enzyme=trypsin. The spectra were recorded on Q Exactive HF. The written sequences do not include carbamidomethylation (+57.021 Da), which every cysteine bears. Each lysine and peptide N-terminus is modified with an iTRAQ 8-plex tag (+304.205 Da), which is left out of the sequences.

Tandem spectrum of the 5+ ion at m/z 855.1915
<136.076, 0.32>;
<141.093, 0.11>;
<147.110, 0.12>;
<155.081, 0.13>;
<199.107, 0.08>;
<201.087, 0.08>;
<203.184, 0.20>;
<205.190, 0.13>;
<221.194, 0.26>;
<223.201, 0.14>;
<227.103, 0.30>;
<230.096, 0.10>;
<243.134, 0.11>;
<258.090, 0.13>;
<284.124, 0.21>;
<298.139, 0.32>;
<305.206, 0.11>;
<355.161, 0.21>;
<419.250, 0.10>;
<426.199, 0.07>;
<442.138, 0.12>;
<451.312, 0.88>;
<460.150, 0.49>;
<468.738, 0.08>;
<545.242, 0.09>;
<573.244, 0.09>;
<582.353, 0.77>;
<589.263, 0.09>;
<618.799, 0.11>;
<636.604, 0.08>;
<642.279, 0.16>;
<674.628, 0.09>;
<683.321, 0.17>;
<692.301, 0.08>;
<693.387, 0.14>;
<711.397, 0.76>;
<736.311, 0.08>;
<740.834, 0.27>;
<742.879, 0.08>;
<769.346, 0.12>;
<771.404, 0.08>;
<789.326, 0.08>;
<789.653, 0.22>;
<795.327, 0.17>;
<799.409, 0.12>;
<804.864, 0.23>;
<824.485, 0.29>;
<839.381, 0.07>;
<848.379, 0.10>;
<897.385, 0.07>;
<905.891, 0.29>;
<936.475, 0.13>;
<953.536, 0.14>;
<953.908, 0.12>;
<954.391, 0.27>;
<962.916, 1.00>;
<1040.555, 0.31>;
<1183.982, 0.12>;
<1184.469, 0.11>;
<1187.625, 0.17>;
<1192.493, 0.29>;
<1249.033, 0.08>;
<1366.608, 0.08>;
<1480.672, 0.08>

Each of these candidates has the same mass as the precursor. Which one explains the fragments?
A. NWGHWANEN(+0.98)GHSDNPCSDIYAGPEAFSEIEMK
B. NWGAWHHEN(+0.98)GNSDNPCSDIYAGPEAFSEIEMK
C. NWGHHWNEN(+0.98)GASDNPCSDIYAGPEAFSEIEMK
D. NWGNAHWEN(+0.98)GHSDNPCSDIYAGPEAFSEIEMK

Option C: NWGHHWNEN(+0.98)GASDNPCSDIYAGPEAFSEIEMK. Count of matched b and y ions: 20 for A, 19 for B, 27 for C and 19 for D.

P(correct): 0.98
Annotation:
136.076: imm(Y)
155.081: int GP
199.107: int PE-28
201.087: int EA
227.103: int PE
230.096: int PC-28
243.134: int EI
258.090: int PC
284.124: int GPE
298.139: int PEA
355.161: int AGPE
419.250: b1
451.312: y1
460.150: int PCSD
468.738: b5^2
582.353: y2
618.799: b7^2
642.279: b14^3
674.628: b15^3
683.321: b8^2
693.387: y3-18
711.397: y3
740.834: b9^2
742.879: y10^2
769.346: b10^2
771.404: y11^2
795.327: b18^3
799.409: b4
804.864: b11^2
824.485: y4
839.381: b12-18^2
848.379: b12^2
897.385: b13-17^2
905.891: b13^2
936.475: b5
953.536: y5
953.908: b14-18^2
954.391: b14-17^2
962.916: b14^2
1040.555: y6
1183.982: b18-17^2
1187.625: y7
1192.493: b18^2
1249.033: b19^2
1480.672: b9